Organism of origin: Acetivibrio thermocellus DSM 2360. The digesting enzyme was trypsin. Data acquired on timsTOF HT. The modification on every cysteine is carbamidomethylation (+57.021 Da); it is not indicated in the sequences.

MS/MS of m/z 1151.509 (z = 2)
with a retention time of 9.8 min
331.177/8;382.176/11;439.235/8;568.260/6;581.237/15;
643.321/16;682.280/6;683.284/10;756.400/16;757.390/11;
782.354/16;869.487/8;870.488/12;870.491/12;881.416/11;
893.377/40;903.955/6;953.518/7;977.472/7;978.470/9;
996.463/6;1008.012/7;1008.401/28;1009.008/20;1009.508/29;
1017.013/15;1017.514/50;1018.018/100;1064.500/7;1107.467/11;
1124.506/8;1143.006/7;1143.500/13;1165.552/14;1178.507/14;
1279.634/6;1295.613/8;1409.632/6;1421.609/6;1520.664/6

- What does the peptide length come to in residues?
  The peptide has 20 residues.

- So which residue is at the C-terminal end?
  Arginine [R].

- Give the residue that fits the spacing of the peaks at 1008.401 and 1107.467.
  The gap equals 99.066 and corresponds to valine (V), which has a residue mass of 99.068.

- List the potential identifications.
  FYAWDVVNEAVDPNTSDGM[+15.9949]R (prob. 99%)

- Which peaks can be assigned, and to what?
  382.176 b3 | 568.260 b4 | 581.237 y5 | 682.280 y6 | 683.284 b5 | 782.354 b6 | 881.416 b7 | 893.377 y8 | 1008.401 y9 | 1107.467 y10 | 1124.506 b9 | 1143.006 precursor-17^2 | 1143.500 precursor-17^2+i | 1178.507 y11 | 1409.632 b12 | 1421.609 y13 | 1520.664 y14